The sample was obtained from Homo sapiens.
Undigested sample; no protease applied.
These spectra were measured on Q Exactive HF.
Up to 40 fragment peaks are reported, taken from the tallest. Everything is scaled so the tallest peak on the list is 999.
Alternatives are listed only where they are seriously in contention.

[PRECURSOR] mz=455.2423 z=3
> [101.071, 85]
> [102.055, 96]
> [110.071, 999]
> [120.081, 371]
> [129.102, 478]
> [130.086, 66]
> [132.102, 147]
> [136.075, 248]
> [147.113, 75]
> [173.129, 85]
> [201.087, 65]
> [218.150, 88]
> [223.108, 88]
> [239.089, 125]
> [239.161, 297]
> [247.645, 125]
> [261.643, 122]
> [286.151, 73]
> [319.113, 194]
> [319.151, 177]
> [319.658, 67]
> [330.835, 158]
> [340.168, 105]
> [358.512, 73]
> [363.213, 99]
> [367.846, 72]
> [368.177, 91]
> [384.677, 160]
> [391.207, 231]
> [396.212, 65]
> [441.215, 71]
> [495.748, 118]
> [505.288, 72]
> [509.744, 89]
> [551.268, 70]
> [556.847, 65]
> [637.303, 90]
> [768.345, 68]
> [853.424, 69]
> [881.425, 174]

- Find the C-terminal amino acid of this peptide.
  L/I = leucine or isoleucine.

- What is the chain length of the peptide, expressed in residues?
  Length: 11 residues.

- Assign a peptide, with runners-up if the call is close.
  1. REVHDMLHTLL: 99%

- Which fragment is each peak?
    110.071 imm H
  319.151 b5++
  881.425 b7
  384.677 b6++
  132.102 y1
  261.643 b4++
  102.055 imm E
  637.303 b5
  509.744 b8++
  286.151 b2
  441.215 b7++
  551.268 b9-H2O++
  768.345 b6

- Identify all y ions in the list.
  y1.